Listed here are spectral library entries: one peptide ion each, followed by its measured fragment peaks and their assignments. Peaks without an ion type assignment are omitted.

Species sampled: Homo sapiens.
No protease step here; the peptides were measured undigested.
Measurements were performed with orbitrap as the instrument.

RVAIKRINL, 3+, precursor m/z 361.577
mass=84.081, height=12 (immonium K-NH3)
mass=86.097, height=100 (immonium L/I)
mass=87.056, height=3 (immonium N)
mass=112.087, height=3 (immonium R-NH3)
mass=132.102, height=16 (y1)
mass=228.182, height=1 (a2)
mass=256.176, height=7 (b2)
mass=299.219, height=6 (a3)
mass=327.214, height=35 (b3)
mass=354.238, height=3 (b6-NH3++)
mass=412.304, height=7 (a4)
mass=419.292, height=5 (b7++)
mass=440.296, height=6 (b4)
mass=515.329, height=10 (y4)
mass=626.398, height=3 (y5-NH3)
mass=643.423, height=18 (y5)
mass=724.495, height=21 (b6)
mass=934.593, height=17 (b8-NH3)
P(correct): 0.99

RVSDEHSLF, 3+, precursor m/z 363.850
mass=84.044, height=3 (immonium E-H2O)
mass=86.097, height=40 (immonium L/I)
mass=88.040, height=2 (immonium D)
mass=110.072, height=38 (immonium H)
mass=112.087, height=2 (immonium R-NH3)
mass=120.081, height=100 (b2-NH3++)
mass=166.086, height=30 (y1)
mass=207.088, height=1 (int. HS-H2O)
mass=225.098, height=1 (int. HS)
mass=228.182, height=1 (a2)
mass=249.097, height=1 (int. EH-H2O)
mass=256.177, height=2 (b2)
mass=267.107, height=5 (int. EH)
mass=353.668, height=2 (b6-H2O++)
mass=458.236, height=19 (b4)
mass=587.277, height=38 (b5)
mass=696.340, height=13 (a6)
mass=724.341, height=45 (b6)
mass=783.370, height=14 (a7)
mass=793.366, height=61 (b7-H2O)
mass=811.365, height=35 (b7)
P(correct): 0.99

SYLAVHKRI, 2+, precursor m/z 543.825
mass=84.081, height=6 (immonium K-NH3)
mass=86.097, height=18 (immonium L/I)
mass=110.071, height=9 (immonium H)
mass=136.075, height=28 (immonium Y)
mass=157.133, height=1 (int. LA-CO)
mass=185.128, height=3 (int. LA)
mass=223.108, height=74 (a2)
mass=251.102, height=50 (b2)
mass=266.161, height=2 (int. HK)
mass=288.203, height=5 (y2)
mass=326.715, height=4 (y5++)
mass=364.186, height=22 (b3)
mass=416.296, height=8 (y3)
mass=435.225, height=9 (b4)
mass=536.328, height=2 (y4-NH3)
mass=553.356, height=46 (y4)
mass=652.424, height=37 (y5)
mass=706.434, height=3 (y6-NH3)
mass=723.462, height=100 (y6)
mass=836.543, height=83 (y7)
mass=999.604, height=7 (y8)
P(correct): 0.99

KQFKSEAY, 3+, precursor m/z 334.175
mass=84.045, height=5 (immonium E-H2O)
mass=84.081, height=58 (immonium K-NH3)
mass=101.071, height=2 (immonium Q)
mass=101.108, height=3 (a1)
mass=102.055, height=3 (immonium E)
mass=120.081, height=4 (immonium F)
mass=136.075, height=100 (immonium Y)
mass=182.081, height=28 (y1)
mass=239.150, height=4 (b2-H2O)
mass=240.134, height=5 (b2-NH3)
mass=257.161, height=3 (b2)
mass=301.174, height=1 (b5-H2O++)
mass=365.698, height=2 (b6-H2O++)
mass=374.705, height=1 (b6++)
mass=386.219, height=3 (b3-H2O)
mass=404.229, height=8 (b3)
mass=416.214, height=3 (int. KSEA)
mass=532.326, height=2 (b4)
mass=602.337, height=2 (b5-NH3)
P(correct): 0.99